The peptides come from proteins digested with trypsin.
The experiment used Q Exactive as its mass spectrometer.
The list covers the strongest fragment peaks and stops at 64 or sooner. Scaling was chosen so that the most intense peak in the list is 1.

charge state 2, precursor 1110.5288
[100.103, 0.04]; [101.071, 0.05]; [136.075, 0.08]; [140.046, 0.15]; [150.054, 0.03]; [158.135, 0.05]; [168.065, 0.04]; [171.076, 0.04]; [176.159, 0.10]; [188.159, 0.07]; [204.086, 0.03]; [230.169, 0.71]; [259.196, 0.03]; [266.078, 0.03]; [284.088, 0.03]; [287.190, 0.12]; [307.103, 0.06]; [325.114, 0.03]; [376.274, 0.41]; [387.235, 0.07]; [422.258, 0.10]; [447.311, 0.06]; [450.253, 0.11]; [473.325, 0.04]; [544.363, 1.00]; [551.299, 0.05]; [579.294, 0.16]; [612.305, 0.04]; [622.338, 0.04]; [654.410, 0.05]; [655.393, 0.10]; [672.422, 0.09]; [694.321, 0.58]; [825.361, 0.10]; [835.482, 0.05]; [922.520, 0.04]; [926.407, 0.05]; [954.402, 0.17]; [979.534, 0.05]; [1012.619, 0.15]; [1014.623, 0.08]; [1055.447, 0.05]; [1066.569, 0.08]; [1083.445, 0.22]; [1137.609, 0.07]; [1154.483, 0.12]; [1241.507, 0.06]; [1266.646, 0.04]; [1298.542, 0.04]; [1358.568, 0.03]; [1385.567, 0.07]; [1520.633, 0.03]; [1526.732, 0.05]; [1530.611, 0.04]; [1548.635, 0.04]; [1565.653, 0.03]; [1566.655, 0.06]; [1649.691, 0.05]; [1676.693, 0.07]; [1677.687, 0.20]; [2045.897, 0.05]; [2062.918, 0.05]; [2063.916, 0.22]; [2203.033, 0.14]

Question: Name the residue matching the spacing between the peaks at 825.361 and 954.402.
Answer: The gap comes to 129.041. The residue that fits is glutamate (E), residue mass 129.043.

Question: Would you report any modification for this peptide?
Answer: Yes, list a TMT 6/10/11-plex tag on the N-terminus and a TMT 6/10/11-plex tag on K16.

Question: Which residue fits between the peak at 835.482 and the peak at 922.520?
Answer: The observed gap, 87.038, agrees with the residue mass of serine (S), 87.032.

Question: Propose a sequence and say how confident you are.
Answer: [TMT6plex]-GYEDMEEASGSYQPAK[TMT6plex] 0.99

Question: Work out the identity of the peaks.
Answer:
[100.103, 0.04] unknown; [101.071, 0.05] immonium Q; [136.075, 0.08] immonium Y; [140.046, 0.15] unknown; [150.054, 0.03] unknown; [158.135, 0.05] unknown; [168.065, 0.04] unknown; [171.076, 0.04] unknown; [176.159, 0.10] unknown; [188.159, 0.07] unknown; [204.086, 0.03] unknown; [230.169, 0.71] tag ion; [259.196, 0.03] a1; [266.078, 0.03] unknown; [284.088, 0.03] unknown; [287.190, 0.12] b1; [307.103, 0.06] unknown; [325.114, 0.03] unknown; [376.274, 0.41] y1; [387.235, 0.07] unknown; [422.258, 0.10] a2; [447.311, 0.06] y2; [450.253, 0.11] b2; [473.325, 0.04] unknown; [544.363, 1.00] y3; [551.299, 0.05] a3; [579.294, 0.16] b3; [612.305, 0.04] unknown; [622.338, 0.04] unknown; [654.410, 0.05] y4-H2O; [655.393, 0.10] y4-NH3; [672.422, 0.09] y4; [694.321, 0.58] b4; [825.361, 0.10] b5; [835.482, 0.05] y5; [922.520, 0.04] y6; [926.407, 0.05] a6; [954.402, 0.17] b6; [979.534, 0.05] y7; [1012.619, 0.15] unknown; [1014.623, 0.08] unknown; [1055.447, 0.05] a7; [1066.569, 0.08] y8; [1083.445, 0.22] b7; [1137.609, 0.07] y9; [1154.483, 0.12] b8; [1241.507, 0.06] b9; [1266.646, 0.04] y10; [1298.542, 0.04] b10; [1358.568, 0.03] unknown; [1385.567, 0.07] b11; [1520.633, 0.03] a12; [1526.732, 0.05] y12; [1530.611, 0.04] b12-H2O; [1548.635, 0.04] b12; [1565.653, 0.03] unknown; [1566.655, 0.06] unknown; [1649.691, 0.05] unknown; [1676.693, 0.07] b13; [1677.687, 0.20] unknown; [2045.897, 0.05] unknown; [2062.918, 0.05] unknown; [2063.916, 0.22] unknown; [2203.033, 0.14] unknown

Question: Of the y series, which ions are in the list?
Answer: y1, y2, y3, y4, y5, y6, y7, y8, y9, y10 and y12.

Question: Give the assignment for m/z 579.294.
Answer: Peak at m/z 579.294, assigned b3: the first 3 residues (GYE), charge 1+.

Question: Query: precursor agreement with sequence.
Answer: The error is -1.2 ppm relative to the theoretical m/z of 1110.5302.

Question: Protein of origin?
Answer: SH3 domain-containing protein (NEMVEDRAFT_v1g79346, A7RF47), residues 320 to 335.